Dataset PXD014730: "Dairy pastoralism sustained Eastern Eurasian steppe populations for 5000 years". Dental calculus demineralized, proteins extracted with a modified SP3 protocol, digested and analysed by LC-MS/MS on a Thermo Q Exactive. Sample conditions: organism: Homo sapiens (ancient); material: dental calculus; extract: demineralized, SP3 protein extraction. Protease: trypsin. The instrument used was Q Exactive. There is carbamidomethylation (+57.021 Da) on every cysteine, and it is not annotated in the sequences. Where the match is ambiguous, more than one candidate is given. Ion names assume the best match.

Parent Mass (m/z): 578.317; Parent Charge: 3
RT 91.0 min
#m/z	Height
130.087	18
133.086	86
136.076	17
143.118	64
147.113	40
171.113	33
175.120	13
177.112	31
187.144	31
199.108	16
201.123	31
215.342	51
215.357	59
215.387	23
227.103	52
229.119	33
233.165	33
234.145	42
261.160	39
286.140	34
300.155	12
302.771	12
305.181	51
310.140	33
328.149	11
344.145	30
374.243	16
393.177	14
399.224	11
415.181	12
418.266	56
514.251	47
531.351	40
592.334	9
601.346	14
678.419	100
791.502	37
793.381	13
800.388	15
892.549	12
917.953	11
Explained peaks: 147.113 y(1)+; 234.145 y(2)+; 305.181 y(3)+; 418.266 y(4)+; 531.351 y(5)+; 678.419 y(6)+; 791.502 y(7)+; 892.549 y(8)+; 171.113 b(2)+; 286.140 b(3)+; 399.224 b(4)+; 514.251 b(5)+; 130.087 y(1)-NH3+; 201.123 y(4)-NH3++; 601.346 y(11)-H2O++; 143.118 a(2)+; 199.108 int(PE-CO); 227.103 int(PE); 229.119 int(DL); 233.165 int(LF-CO); 261.160 int(LF); 300.155 int(ADL); 310.140 int(PET-H2O); 328.149 int(PET); 344.145 int(DLD); 374.243 int(LFI); 415.181 int(ADLD)
Possible sequences:
1) VADLDPETTLFIIASK - 99%
Modified residues: none; Monoisotopic mass: 1731.9295 Da; Precursor neutral mass: 1731.929 Da; Order not fixed by the main ion series: V1-A2, P6-T8